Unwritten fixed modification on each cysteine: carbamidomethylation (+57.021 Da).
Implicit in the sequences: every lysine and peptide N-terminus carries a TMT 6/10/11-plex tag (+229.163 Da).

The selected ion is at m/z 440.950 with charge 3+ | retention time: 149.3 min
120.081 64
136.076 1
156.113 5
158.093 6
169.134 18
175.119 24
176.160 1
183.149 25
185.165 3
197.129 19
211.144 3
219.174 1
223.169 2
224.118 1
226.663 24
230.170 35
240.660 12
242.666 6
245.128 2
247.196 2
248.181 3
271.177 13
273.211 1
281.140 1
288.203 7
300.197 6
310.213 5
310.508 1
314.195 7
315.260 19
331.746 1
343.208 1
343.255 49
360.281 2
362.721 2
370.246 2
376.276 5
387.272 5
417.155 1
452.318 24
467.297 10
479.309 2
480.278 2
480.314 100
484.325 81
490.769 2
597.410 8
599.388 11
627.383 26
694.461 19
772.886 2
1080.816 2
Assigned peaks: 175.119 -> y1; 288.203 -> y2; 387.272 -> y3; 484.325 -> y4; 242.666 -> y4^2; 597.410 -> y5; 694.461 -> y6; 343.255 -> b1; 480.314 -> b2; 240.660 -> b2^2; 627.383 -> b3; 314.195 -> b3^2; 362.721 -> b4^2; 158.093 -> y1-NH3; 271.177 -> y2-NH3; 370.246 -> y3-NH3; 467.297 -> y4-NH3; 315.260 -> a1; 452.318 -> a2; 599.388 -> a3; 169.134 -> int. PV-CO; 183.149 -> int. PI-CO; 197.129 -> int. PV; 211.144 -> int. PI; 245.128 -> int. FP; 310.213 -> int. IPV; 120.081 -> imm(F); 230.170 -> intact tag
ID: LHFPIPVIR
How sure: 99%
Molecular formula: C62[13C]4H106N15[15N]O12 | Backbone bonds with an ion: 8 of 8 | Organism: Homo sapiens | Specificity: one end was not made by the enzyme

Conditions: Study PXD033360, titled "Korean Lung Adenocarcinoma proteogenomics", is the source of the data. Sampled organism(s): Homo sapiens. Recorded for this sample: material: lung tissue; clinical group: never-smoker lung adenocarcinoma without EGFR or ALK alteration; extract: tryptic peptides, high-pH reversed-phase fraction, global proteome; fraction: 6. The digestion used trypsin. These are HCD spectra acquired on Q Exactive.